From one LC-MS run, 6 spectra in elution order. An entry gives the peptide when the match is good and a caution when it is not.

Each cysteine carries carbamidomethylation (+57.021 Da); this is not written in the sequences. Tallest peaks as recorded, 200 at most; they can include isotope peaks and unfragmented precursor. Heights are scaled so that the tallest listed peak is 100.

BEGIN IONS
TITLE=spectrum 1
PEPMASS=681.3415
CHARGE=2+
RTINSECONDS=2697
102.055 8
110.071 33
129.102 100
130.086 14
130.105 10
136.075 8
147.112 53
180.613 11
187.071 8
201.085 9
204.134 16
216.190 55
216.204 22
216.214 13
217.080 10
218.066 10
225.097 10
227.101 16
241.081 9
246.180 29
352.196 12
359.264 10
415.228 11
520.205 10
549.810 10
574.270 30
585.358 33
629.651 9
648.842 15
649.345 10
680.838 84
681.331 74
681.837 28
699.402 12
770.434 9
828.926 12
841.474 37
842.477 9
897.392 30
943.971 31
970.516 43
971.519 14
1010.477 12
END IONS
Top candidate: M[+15.9949]DKEAANPELVK isolated at M+1
Posterior probability: 99%
Modified residues: oxidation on M1
Monoisotopic mass: 1359.6704 Da
Assignments: [(147.112, "y1"), (246.180, "y2"), (359.264, "y3"), (585.358, "y5"), (699.402, "y6"), (770.434, "y7"), (841.474, "y8"), (970.516, "y9"), (549.810, "y10 2+"), (520.205, "b4"), (129.102, "y1-H2O"), (130.086, "y1-NH3"), (648.842, "precursor-CH4SO 2+"), (680.838, "precursor 2+"), (102.055, "Imm-E"), (130.105, "y1-H2O 13C"), (649.345, "precursor-CH4SO 2+ 13C"), (842.477, "y8 13C"), (971.519, "y9 13C")]

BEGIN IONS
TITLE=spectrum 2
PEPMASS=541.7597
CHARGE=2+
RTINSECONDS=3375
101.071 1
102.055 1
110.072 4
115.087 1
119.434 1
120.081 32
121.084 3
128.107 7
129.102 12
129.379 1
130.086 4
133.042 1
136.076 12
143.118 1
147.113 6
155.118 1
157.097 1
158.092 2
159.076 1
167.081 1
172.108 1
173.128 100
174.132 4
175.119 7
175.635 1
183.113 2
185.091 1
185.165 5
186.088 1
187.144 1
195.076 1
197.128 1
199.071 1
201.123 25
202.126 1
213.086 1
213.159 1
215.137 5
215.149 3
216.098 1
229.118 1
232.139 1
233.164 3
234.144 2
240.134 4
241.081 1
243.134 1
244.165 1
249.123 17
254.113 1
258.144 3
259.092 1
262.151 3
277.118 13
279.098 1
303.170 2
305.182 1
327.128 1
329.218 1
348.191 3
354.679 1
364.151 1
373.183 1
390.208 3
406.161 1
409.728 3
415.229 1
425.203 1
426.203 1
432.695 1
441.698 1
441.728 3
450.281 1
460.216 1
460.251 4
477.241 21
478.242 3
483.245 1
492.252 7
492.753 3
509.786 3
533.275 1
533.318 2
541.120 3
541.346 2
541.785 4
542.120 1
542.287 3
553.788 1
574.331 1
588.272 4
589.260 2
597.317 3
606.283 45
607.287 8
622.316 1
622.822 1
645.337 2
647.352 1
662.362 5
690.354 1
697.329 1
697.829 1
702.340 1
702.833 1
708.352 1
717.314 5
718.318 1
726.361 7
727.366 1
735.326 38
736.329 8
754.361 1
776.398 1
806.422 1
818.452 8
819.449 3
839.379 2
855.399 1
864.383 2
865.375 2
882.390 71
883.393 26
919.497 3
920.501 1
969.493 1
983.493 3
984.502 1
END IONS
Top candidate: no peptide assigned

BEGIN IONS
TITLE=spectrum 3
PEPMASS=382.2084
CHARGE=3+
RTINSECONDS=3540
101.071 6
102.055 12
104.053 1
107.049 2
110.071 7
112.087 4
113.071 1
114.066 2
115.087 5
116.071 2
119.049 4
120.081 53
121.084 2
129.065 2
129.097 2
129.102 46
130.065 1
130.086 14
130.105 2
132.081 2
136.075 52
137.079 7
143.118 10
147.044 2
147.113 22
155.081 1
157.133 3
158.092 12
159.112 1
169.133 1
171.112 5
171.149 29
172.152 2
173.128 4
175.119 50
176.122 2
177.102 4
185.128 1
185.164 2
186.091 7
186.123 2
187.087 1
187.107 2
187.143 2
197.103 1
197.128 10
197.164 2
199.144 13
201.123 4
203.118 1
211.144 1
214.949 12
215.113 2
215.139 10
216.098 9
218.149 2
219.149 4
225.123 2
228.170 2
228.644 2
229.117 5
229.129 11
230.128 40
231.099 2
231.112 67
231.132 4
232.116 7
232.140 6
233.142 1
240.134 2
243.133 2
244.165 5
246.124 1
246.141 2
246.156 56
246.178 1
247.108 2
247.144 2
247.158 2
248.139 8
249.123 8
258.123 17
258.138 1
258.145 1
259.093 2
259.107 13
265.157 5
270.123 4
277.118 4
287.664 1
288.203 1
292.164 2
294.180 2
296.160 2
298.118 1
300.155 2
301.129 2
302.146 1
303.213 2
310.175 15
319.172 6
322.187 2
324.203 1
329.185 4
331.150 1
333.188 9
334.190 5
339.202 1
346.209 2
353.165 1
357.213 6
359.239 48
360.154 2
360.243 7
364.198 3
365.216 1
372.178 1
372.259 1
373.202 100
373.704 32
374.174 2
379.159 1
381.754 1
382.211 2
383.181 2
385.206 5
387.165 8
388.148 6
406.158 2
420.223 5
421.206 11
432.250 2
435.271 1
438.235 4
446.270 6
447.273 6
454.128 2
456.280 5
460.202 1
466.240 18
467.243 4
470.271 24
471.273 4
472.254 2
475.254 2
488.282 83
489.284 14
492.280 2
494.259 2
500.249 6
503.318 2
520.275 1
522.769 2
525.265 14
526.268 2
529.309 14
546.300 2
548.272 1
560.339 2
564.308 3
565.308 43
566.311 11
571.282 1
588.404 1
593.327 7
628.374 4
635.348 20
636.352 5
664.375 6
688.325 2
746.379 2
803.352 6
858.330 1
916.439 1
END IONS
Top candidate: VKLDYSQYK isolated at M+1
Posterior probability: 90%
Modified residues: none
Monoisotopic mass: 1142.5972 Da
Assignments: [(147.113, "y1"), (310.175, "y2"), (438.235, "y3"), (525.265, "y4"), (688.325, "y5"), (803.352, "y6"), (916.439, "y7"), (522.769, "y8 2+"), (228.170, "b2"), (456.280, "b4"), (228.644, "b4 2+"), (129.102, "y1-H2O"), (130.086, "y1-NH3"), (292.164, "y2-H2O"), (420.223, "y3-H2O"), (421.206, "y3-NH3"), (211.144, "b2-NH3"), (101.071, "Imm-Q"), (136.075, "Imm-Y"), (130.105, "y1-H2O 13C"), (137.079, "Imm-Y 13C"), (526.268, "y4 13C")]

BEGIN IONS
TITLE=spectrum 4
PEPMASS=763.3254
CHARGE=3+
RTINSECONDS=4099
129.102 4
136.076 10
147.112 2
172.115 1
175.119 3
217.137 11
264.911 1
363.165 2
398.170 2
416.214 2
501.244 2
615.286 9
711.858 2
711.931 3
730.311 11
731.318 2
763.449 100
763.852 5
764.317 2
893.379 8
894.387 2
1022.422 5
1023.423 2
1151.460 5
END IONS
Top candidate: MLNKDEYNQEEYNDYYR isolated at M+1
Posterior probability: 50%
Not ruled out: MLN[+0.9840]KDQYNQEEYNDYYR isolated at M+1 - 20%; MLNKDQYN[+0.9840]QEEYNDYYR isolated at M+1 - 10%; MLNKDQ[+0.9840]YNQEEYNDYYR isolated at M+1 - 5%
Assignments, taking the likeliest candidate: [(175.119, "y1"), (501.244, "y3"), (730.311, "y5"), (893.379, "y6"), (1022.422, "y7"), (1151.460, "y8"), (217.137, "a2"), (136.076, "Imm-Y"), (731.318, "y5 13C"), (894.387, "y6 13C"), (1023.423, "y7 13C")]

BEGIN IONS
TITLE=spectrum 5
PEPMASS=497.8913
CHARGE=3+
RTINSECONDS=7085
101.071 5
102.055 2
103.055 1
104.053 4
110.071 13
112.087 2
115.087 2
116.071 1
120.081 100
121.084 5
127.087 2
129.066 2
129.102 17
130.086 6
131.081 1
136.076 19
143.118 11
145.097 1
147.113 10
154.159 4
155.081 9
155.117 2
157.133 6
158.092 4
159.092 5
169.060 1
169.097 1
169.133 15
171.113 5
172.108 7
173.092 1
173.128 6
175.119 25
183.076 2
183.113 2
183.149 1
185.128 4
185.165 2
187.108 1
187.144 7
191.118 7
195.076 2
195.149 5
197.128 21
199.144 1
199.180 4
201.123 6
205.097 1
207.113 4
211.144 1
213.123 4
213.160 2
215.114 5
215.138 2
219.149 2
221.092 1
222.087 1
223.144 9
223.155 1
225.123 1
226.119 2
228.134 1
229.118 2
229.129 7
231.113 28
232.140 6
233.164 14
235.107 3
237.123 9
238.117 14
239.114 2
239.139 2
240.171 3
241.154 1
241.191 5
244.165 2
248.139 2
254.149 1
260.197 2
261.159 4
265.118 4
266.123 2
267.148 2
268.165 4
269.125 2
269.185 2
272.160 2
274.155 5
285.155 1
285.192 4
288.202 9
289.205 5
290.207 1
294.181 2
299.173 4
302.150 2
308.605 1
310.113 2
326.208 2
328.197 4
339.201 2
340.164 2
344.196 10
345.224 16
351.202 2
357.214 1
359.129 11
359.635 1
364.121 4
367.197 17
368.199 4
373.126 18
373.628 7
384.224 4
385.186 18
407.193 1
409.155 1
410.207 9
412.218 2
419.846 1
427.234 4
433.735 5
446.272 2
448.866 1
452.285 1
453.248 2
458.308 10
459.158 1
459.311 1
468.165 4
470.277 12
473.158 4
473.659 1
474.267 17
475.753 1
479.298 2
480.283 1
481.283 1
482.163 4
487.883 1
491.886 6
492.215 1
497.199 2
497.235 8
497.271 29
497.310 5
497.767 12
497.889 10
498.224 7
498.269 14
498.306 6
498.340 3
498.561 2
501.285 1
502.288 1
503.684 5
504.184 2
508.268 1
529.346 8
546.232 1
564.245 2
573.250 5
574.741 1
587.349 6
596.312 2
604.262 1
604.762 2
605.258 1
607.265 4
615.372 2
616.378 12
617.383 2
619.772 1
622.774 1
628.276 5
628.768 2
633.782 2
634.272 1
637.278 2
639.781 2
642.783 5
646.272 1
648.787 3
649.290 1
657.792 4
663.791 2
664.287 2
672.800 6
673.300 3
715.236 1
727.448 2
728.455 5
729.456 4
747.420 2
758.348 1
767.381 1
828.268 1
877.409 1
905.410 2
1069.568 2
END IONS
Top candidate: FAQSGSEMSALLGR plus a calcium ion in place of two protons (+37.947 Da), site not determined
Posterior probability: 90%
Assignments: [(175.119, "y1"), (232.140, "y2"), (345.224, "y3"), (458.308, "y4"), (529.346, "y5"), (616.378, "y6"), (747.420, "y7"), (573.250, "y11 2+"), (637.278, "y12 2+"), (672.800, "y13 2+"), (448.866, "y13 3+"), (158.092, "y1-NH3"), (215.114, "y2-NH3"), (328.197, "y3-NH3"), (564.245, "y11-H2O 2+"), (628.276, "y12-H2O 2+"), (628.768, "y12-NH3 2+"), (663.791, "y13-H2O 2+"), (664.287, "y13-NH3 2+"), (191.118, "a2"), (491.886, "precursor-H2O 3+"), (497.889, "precursor 3+"), (254.149, "int. SAL-H2O"), (272.160, "int. SAL"), (101.071, "Imm-Q"), (104.053, "Imm-M"), (112.087, "Imm-R-NH3"), (120.081, "Imm-F"), (121.084, "Imm-F 13C"), (459.311, "y4 13C"), (492.215, "precursor-H2O 3+ 13C"), (498.224, "precursor 3+ 13C"), (617.383, "y6 13C"), (673.300, "y13 2+ 13C")]

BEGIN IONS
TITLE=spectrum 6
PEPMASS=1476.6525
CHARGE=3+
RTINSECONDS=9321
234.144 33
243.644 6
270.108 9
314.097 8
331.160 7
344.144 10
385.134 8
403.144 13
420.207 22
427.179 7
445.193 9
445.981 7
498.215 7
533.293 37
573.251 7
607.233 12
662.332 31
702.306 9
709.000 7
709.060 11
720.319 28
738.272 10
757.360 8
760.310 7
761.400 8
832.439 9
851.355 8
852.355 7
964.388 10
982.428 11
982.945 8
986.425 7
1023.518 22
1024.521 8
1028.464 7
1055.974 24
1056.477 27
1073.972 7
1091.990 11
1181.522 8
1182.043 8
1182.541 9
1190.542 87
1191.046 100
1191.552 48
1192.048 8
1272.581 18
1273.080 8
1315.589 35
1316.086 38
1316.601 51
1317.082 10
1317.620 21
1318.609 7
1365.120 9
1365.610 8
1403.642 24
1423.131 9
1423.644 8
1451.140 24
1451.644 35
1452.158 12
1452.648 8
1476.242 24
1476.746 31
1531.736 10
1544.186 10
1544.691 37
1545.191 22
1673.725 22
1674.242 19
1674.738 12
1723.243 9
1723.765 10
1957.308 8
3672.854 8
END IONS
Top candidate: LDDTAGFMMVEEWGDVSYPTAFGMEDKSPEEEAVELADSK isolated at M+2
Posterior probability: 98%
Modified residues: none
Monoisotopic mass: 4424.9175 Da
Assignments: [(234.144, "y2"), (420.207, "y4"), (533.293, "y5"), (662.332, "y6"), (761.400, "y7"), (832.439, "y8"), (1403.642, "y13"), (1531.736, "y14"), (982.428, "y18 2+"), (1055.974, "y19 2+"), (1190.542, "y22 2+"), (1315.589, "y24 2+"), (1365.120, "y25 2+"), (1451.140, "y27 2+"), (1544.186, "y28 2+"), (344.144, "b3"), (445.193, "b4"), (573.251, "b6"), (720.319, "b7"), (851.355, "b8"), (331.160, "y3-H2O"), (757.360, "y14-H2O 2+"), (427.179, "b4-H2O"), (498.215, "b5-H2O"), (702.306, "b7-H2O"), (964.388, "b9-H2O"), (403.144, "int. DDTA"), (852.355, "b8 13C"), (1056.477, "y19 2+ 13C"), (1191.046, "y22 2+ 13C"), (1191.552, "y22 2+ 13C2"), (1192.048, "y22 2+ 13C3"), (1316.086, "y24 2+ 13C"), (1365.610, "y25 2+ 13C"), (1451.644, "y27 2+ 13C"), (1452.158, "y27 2+ 13C2"), (1452.648, "y27 2+ 13C3"), (1544.691, "y28 2+ 13C"), (1545.191, "y28 2+ 13C2")]

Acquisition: Metaproteogenomic study of filamentous chemosynthetic microbial biofilms at a shallow-water CO2/H2S gas vent, comparing a young biofilm (grown 4 days on glass slides) with an established filament community on rocks. One sample of each stage was analysed by label-free metaproteomics, with metagenomes used for protein identification. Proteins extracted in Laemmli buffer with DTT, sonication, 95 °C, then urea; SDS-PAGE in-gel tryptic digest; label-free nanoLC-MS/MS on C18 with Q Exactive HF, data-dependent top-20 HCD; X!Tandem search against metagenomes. Sample conditions: organism: microbial mat metagenome (Epsilon- and Gammaproteobacteria); material: filamentous microbial biofilm; setting: shallow-water marine gas vent, about 3 m depth; extract: total protein, Laemmli buffer and urea, in-gel trypsin digest; method: label-free nanoLC-MS/MS, C18, Q Exactive HF, data-dependent acquisition. Proteins were digested with trypsin.